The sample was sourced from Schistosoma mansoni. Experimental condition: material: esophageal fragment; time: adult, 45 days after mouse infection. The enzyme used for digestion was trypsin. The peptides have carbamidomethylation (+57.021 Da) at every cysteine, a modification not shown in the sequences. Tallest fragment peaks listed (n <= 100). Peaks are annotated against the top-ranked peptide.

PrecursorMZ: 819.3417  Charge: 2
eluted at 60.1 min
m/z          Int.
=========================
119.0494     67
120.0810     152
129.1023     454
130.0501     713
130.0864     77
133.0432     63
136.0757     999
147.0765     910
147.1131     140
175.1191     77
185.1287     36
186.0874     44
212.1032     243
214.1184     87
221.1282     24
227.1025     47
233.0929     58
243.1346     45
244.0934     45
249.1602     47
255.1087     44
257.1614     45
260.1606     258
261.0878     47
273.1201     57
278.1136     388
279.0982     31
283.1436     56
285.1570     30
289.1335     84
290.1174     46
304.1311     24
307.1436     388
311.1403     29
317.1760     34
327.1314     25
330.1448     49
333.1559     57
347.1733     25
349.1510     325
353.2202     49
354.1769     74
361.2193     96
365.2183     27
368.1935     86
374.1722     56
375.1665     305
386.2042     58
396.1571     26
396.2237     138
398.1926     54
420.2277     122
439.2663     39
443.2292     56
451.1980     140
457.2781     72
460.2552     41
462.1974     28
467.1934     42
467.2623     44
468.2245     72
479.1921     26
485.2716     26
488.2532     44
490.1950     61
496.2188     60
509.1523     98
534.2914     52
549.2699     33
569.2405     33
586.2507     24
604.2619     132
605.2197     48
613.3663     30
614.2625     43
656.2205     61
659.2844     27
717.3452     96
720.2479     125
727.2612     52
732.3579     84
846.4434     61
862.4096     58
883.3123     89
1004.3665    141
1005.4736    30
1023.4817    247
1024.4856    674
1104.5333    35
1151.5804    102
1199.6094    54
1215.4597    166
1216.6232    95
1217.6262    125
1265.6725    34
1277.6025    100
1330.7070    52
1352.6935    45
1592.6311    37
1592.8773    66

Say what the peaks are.
147.0765 = y1, 260.1606 = y2, 278.1136 = b2, 349.1510 = b3, 496.2188 = b4, 659.2844 = b5, 1004.3665 = b8, 1215.4597 = b10, 130.0501 = y1-NH3, 243.1346 = y2-NH3, 261.0878 = b2-NH3, 479.1921 = b4-NH3, 468.2245 = a4, 327.1314 = internal-DPN, 333.1559 = internal-NAF, 375.1665 = internal-PNY, 488.2532 = internal-PNYI, 490.1950 = internal-DPNY, 509.1523 = internal-YDDD, 120.0810 = imm(F), 136.0757 = imm(Y)

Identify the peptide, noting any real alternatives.
1. YNAFYDDDPNYIQ [near certain, 99%]

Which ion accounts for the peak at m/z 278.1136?
The peak at m/z 278.1136 is assigned to b2, which represents the first 2 residues (YN), charge 1+.

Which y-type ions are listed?
y1 and y2.